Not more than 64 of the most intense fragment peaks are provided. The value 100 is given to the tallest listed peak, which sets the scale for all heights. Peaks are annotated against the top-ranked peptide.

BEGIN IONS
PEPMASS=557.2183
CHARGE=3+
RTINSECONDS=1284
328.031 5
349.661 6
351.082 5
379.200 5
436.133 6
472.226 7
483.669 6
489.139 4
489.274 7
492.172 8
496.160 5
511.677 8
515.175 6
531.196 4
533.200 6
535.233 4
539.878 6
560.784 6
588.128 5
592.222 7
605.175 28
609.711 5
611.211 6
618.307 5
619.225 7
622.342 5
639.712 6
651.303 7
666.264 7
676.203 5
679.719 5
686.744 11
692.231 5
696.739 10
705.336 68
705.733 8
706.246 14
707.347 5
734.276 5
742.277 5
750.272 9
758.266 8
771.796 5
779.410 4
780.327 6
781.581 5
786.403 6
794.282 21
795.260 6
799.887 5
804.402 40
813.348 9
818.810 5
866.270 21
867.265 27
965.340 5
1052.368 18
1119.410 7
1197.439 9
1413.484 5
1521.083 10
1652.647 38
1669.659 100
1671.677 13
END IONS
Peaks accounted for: [(1669.659, "precursor"), (705.336, "y6"), (804.402, "y7"), (866.270, "b7"), (1052.368, "b9"), (696.739, "b12-H2O^2+"), (750.272, "y12^2+"), (705.733, "b12^2+"), (489.274, "y4"), (1119.410, "y9"), (786.403, "y7-H2O"), (639.712, "b11-H2O^2+"), (349.661, "b6^2+"), (618.307, "y5"), (965.340, "b8")]
Candidate: GLQHDFDVSEDNIK with an iron(III) ion in place of three protons (+52.911 Da) (unlocalised) - 0.90
Protein: AAA+ ATPase domain-containing protein (PDIGIT_LOCUS14798, A0A9W4XRI9) | Residues: 39-52

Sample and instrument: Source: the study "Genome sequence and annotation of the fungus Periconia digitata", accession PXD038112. This one is from Periconia digitata. Recorded for this sample: strain: Y3 (CNCM I-4278); material: mycelium. The digest was prepared with trypsin. Recorded on timsTOF Pro.